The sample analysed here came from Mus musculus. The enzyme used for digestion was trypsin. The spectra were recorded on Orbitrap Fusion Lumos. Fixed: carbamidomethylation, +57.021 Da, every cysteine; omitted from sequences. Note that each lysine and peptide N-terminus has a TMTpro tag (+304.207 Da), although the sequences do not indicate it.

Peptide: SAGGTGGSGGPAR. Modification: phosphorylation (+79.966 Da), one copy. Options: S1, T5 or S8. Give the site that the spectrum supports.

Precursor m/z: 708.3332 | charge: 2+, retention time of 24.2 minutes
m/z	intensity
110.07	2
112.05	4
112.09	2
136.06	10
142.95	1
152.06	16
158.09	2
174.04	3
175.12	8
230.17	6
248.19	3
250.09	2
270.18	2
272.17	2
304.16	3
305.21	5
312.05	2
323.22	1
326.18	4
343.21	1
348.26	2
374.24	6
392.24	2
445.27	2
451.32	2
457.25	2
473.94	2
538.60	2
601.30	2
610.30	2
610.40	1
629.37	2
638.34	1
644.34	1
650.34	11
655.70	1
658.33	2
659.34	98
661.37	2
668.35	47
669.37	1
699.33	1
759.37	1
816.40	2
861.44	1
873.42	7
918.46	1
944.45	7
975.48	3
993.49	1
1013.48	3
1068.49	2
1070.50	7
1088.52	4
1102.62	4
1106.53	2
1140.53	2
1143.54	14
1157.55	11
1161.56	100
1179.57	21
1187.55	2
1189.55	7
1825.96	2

The position is S1, as in S[+79.9663]AGGTGGSGGPAR. Take y(10) at 816.40, y(11) at 873.42 and y(12) at 944.45: this evidence fits S1 and not T5. Putting the modification on S1 matches y(8) at 658.33, y(11) at 873.42 and y(12) at 944.45; putting it on S8 does not.

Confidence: 0.99
Matched peaks:
175.12 y(1)
343.21 y(3)
457.25 y(5)
601.30 y(7)
658.33 y(8)
759.37 y(9)
816.40 y(10)
873.42 y(11)
944.45 y(12)
158.09 y(1)-NH3
326.18 y(3)-NH3
445.27 b(2)-H3PO4
861.44 b(8)-H3PO4
918.46 b(9)-H3PO4
975.48 b(10)-H3PO4
659.34 parent-H3PO4²⁺
699.33 parent-H2O²⁺
112.09 Imm-R-NH3
305.21 cleaved tag